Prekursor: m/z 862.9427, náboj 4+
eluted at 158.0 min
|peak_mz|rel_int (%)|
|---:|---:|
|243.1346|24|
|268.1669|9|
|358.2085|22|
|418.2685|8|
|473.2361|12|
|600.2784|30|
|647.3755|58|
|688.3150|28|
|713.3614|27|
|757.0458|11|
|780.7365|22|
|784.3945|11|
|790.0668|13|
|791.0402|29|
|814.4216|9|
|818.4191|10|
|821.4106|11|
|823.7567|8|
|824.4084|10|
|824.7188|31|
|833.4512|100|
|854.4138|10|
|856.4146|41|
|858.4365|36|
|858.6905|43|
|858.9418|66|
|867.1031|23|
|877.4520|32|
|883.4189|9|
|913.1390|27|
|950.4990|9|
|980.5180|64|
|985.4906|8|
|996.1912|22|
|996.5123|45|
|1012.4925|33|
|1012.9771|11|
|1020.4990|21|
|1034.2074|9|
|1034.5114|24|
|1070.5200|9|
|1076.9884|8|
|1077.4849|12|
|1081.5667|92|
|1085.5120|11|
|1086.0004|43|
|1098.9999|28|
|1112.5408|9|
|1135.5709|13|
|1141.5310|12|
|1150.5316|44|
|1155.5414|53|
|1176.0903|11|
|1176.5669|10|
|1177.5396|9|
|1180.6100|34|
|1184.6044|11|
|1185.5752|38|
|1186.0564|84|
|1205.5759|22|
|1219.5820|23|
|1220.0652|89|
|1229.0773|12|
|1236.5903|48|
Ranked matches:
1. EGYLHIGGTTQQAQRLKEEEVTFWTQSLAK | fairly confident
Mods: none
Molecular formula: C153H238N42O49
Theoretical neutral mass: 3447.7423 Da
Matched intensity: 37%
Protein match: Carboxylesterase 1F (Ces1f, Q91WU0)
Location: 522-551
Stretches of unproven order: E1-L4, G7-L16, T25-Q26, S27-K30
Peak assignments: 418.2685 is y4; 647.3755 is y6; 833.4512 is y7; 980.5180 is y8; 1081.5667 is y9; 784.3945 is y13++; 950.4990 is y25+++; 996.1912 is y26+++; 600.2784 is b5; 713.3614 is b6; 877.4520 is b16++; 757.0458 is b20+++; 1184.6044 is b21++; 790.0668 is b21+++; 823.7567 is b22+++; 1176.0903 is b21-NH3++; 858.4365 is prec-H2O++++; 858.6905 is prec-NH3++++; 858.9418 is prec-NH3++++ isotope

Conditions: The origin of the sample is Mus musculus. Enzymatic digestion was performed using trypsin. Which instrument and fragmentation? Q Exactive and HCD.